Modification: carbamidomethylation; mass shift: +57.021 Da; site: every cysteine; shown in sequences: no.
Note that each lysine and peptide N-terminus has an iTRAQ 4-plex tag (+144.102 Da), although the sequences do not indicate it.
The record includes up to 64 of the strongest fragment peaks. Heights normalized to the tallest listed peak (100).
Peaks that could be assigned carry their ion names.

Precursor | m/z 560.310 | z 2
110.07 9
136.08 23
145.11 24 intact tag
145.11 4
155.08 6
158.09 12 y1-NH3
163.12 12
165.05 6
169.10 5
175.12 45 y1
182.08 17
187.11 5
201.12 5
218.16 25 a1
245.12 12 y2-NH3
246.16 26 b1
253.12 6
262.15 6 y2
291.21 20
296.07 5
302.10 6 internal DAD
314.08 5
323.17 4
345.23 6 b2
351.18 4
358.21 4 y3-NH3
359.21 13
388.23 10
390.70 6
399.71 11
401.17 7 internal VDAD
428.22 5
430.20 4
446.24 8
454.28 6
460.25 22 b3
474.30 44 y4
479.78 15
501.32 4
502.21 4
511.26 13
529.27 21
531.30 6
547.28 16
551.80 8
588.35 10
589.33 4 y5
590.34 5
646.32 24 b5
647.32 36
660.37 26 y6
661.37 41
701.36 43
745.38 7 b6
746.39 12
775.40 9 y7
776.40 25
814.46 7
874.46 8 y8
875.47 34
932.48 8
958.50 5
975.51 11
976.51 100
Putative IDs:
1. TVDADVLSR, 99%
PTMs: only the fixed ones | Molecular formula: C44[13C]3H82N13[15N]O17 | Monoisotopic mass: 1118.6053 Da | Bond coverage: 8 of 8 | Taxon: Mus musculus | Precursor neutral mass: 1118.605 Da | Residues whose order the peaks leave open: none

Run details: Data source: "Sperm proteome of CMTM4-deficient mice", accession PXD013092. Biological source: Mus musculus. The sample: material: sperm; itraq mix: Cmtm4 knockout and wild type. Protein digestion was performed with trypsin. The instrument was Q Exactive.